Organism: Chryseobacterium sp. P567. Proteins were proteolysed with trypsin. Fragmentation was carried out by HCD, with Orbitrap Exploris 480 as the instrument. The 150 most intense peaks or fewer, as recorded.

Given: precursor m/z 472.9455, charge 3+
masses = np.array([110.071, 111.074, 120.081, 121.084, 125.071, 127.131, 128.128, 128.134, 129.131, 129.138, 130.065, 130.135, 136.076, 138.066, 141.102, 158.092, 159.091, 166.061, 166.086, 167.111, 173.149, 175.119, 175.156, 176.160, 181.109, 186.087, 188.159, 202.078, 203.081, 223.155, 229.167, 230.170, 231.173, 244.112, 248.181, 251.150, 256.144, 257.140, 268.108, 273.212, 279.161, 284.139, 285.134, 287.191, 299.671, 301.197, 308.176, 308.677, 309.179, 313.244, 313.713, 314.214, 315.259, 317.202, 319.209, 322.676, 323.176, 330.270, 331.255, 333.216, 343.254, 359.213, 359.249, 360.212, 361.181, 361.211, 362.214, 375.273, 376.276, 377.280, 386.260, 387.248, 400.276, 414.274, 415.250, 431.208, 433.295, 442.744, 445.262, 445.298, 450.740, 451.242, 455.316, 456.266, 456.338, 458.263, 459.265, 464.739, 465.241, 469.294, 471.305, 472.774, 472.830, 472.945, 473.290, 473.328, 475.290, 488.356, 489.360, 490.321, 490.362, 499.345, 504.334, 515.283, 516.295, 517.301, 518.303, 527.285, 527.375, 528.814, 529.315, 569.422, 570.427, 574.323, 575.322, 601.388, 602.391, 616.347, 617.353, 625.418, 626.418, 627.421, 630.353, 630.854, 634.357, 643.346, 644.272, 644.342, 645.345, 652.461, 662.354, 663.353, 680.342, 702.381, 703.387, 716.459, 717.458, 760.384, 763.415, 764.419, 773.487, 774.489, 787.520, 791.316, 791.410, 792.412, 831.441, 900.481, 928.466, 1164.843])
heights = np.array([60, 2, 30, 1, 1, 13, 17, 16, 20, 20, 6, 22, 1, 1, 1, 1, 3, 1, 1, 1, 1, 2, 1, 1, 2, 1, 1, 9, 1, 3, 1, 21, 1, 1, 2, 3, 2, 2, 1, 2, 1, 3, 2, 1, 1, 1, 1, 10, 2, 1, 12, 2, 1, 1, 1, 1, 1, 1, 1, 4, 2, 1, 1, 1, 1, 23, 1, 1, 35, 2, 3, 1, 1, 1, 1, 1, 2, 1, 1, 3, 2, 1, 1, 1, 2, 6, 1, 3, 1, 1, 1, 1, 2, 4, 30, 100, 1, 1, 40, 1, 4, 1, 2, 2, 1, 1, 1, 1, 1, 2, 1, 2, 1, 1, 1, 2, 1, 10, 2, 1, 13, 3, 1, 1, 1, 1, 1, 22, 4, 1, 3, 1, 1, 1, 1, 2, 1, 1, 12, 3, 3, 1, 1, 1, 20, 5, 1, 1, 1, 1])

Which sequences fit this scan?
[+229.1629]-MPWFHLK[+229.1629]
Probability: 98%
Other contenders: none found

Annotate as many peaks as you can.
immonium H at 110.07, immonium H 13C at 111.07, immonium F at 120.08, immonium F 13C at 121.08, tag reporter at 127.13, tag reporter at 128.13, tag reporter at 128.13, tag reporter at 129.13, tag reporter at 129.14, tag reporter at 130.14, immonium W at 159.09, internal HL-CO at 223.16, tag ion at 230.17, tag ion 13C at 231.17, internal HL at 251.15, internal PW-CO at 256.14, internal FH-CO at 257.14, internal PW at 284.14, internal FH at 285.13, y3²⁺ at 313.71, y3²⁺ 13C at 314.21, a1 at 333.22, y1-NH3 at 359.25, b1 at 361.21, b1 13C at 362.21, y1 at 376.28, y1 13C at 377.28, y4²⁺ at 387.25, internal PWF at 431.21, b2 at 458.26, b2 13C at 459.27, b5²⁺ at 464.74, b5²⁺ 13C at 465.24, parent³⁺ at 472.95, y2 at 489.36, y2 13C at 490.36, y6²⁺ at 528.81, y6²⁺ 13C at 529.32, a3 at 616.35, a3 13C at 617.35, y3 at 626.42, y3 13C at 627.42, b3 at 644.34, b3 13C at 645.35, a4 at 763.42, a4 13C at 764.42, y4 at 773.49, y4 13C at 774.49, b4 at 791.41, b4 13C at 792.41, a5 at 900.48, b5 at 928.47

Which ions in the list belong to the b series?
b1, b2, b3, b4 and b5.